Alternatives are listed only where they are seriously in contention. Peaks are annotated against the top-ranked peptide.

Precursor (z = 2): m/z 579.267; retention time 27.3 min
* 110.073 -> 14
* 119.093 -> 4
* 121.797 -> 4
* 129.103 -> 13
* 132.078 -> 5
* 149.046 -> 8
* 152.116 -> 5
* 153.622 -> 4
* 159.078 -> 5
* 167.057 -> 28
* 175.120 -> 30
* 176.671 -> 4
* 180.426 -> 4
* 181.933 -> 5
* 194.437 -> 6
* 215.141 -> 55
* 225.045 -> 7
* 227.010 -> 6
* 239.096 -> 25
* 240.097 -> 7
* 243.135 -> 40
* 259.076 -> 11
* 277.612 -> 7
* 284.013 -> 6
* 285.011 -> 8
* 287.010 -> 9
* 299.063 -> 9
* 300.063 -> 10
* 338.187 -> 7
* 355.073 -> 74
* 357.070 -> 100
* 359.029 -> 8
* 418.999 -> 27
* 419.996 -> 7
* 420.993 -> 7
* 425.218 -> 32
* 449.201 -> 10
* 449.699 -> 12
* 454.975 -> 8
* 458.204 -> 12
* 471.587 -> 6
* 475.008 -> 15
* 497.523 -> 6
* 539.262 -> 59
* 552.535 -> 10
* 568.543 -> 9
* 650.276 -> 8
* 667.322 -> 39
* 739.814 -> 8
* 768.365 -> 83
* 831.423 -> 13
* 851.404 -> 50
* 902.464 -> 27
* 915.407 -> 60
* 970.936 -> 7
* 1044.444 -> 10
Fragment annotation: 175.120 y1 +R, 338.187 y2 +Y, 425.218 y3 +S, 539.262 y4 +N, 667.322 y5 +Q, 768.365 y6 +T, 915.407 y7 +M(+15.99), 458.204 y7^2, 1044.444 y8 +E, 243.135 b2 +LE, 851.404 y7-64, 449.201 y7-18^2, 449.699 y7-17^2, 215.141 a2
Proposed sequence: LEM(+15.99)TQNSYR [99%]
Modifications: oxidation on M3
Calculated mass: 1156.5183 Da
Backbone bonds with an ion: 8 of 8
Protein: Serine/threonine-protein kinase ATR (ATR, Q13535)
Position in protein: 1887-1895
Protein's organism: Homo sapiens

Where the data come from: The biological source of the sample is Homo sapiens. Digestion enzyme: trypsin. The fragments were produced by HCD.